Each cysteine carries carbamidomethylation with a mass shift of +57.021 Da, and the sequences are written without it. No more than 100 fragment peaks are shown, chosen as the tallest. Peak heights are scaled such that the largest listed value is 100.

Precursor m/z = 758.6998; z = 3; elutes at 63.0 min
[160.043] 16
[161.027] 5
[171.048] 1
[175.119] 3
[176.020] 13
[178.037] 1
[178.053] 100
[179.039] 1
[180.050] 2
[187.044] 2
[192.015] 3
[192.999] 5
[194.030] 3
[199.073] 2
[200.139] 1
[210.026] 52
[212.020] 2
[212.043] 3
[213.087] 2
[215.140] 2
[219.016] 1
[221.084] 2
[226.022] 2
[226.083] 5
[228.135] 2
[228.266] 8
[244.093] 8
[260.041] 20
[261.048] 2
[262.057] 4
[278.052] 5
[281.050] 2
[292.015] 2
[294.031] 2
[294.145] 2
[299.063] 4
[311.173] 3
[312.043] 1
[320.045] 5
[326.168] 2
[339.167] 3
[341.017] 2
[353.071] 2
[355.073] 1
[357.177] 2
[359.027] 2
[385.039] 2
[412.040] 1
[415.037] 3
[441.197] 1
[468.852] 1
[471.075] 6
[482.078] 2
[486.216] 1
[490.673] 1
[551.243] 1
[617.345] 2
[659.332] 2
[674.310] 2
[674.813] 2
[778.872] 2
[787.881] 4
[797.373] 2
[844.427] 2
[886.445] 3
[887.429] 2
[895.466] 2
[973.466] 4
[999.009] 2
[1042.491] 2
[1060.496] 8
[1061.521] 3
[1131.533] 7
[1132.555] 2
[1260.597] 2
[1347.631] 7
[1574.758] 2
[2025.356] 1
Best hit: ENLETLGGISEASSEGTTHSVR
Match probability: 99%
Calculated monoisotopic mass: 2273.0771 Da
Precursor error: +0.2 ppm
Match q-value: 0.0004
Measured neutral mass: 2273.078 Da
Order taken from the database: E1-N2, G7-I9, E15-V21
Peak identities: {"175.119": "y1", "886.445": "y8", "973.466": "y9", "1060.496": "y10", "1131.533": "y11", "1260.597": "y12", "1347.631": "y13", "674.310": "y13(2+)", "1574.758": "y16", "787.881": "y16(2+)", "844.427": "y17(2+)", "244.093": "b2", "357.177": "b3", "486.216": "b4", "1042.491": "y10-H2O", "778.872": "y16-H2O(2+)", "226.083": "b2-H2O", "339.167": "b3-H2O", "797.373": "b8-NH3", "674.813": "y13(2+)+i"}

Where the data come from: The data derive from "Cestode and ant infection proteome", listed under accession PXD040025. Sample species: Temnothorax nylanderi. Digestion: trypsin. Data were collected with HCD fragmentation on Q Exactive HF.